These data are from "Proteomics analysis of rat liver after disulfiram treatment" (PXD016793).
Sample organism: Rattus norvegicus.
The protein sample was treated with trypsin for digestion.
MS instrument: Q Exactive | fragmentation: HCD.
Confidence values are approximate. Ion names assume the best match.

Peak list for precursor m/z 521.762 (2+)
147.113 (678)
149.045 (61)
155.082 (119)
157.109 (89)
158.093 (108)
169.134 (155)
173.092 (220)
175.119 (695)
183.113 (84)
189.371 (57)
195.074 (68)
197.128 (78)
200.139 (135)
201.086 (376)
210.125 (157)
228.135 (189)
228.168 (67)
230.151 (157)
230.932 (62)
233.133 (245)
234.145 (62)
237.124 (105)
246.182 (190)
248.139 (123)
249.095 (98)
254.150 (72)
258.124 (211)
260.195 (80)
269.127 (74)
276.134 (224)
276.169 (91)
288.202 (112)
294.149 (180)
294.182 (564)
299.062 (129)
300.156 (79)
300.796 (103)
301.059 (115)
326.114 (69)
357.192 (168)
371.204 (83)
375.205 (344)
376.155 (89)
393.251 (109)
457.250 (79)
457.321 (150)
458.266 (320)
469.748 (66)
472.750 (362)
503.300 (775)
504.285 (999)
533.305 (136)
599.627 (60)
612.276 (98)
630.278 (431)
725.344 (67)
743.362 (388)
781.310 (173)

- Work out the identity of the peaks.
  147.113 (y1 +K), 234.145 (y2 +S), 371.204 (y3 +H), 630.278 (y6 +GSD), 743.362 (y7 +L), 457.250 (y9^2+ +AV), 201.086 (b2 +EA), 300.156 (b3 +V), 612.276 (y6-18), 725.344 (y7-18), 173.092 (a2)

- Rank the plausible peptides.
  EAVLGSDHSK (0.99)

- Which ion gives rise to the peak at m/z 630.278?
  m/z 630.278, ion y6, the last 6 residues (GSDHSK), charge 1+.

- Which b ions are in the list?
  b2 and b3.

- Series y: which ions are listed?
  y1, y2, y3, y6, y7 and y9.

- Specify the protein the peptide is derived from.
  Signal transducer and activator of transcription (Stat2, Q5XI26), residues 46 to 55.